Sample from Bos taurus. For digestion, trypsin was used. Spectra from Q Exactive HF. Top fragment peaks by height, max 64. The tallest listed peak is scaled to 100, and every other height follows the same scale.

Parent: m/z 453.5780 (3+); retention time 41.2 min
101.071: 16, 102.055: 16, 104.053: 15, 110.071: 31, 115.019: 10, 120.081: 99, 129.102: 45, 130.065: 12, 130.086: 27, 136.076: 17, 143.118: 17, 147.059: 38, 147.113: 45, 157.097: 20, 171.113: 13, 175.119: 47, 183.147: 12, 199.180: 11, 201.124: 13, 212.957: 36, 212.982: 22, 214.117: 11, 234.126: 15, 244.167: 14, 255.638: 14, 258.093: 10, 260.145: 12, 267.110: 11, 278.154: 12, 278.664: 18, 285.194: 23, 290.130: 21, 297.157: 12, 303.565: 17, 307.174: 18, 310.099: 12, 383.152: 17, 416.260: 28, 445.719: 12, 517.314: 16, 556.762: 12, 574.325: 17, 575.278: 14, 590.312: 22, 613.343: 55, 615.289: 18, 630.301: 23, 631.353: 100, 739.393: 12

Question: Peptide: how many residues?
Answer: The peptide has 14 residues.

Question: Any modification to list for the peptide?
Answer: Yes, specifically propionamide on C6.

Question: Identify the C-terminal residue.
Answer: Residue: arginine (R).

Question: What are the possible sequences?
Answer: VGGVQC[+71.0371]LGGTGALR - almost certain

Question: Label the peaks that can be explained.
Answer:
- y1, 175.119
- y4, 416.260
- y5, 517.314
- y6, 574.325
- y7, 631.353
- b2, 157.097
- b3, 214.117
- b6, 615.289
- y6-H2O^2, 278.664
- y7-H2O, 613.343
- y7-H2O^2, 307.174
- a2, 129.102
- imm. Q, 101.071

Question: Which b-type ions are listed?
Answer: b2, b3 and b6.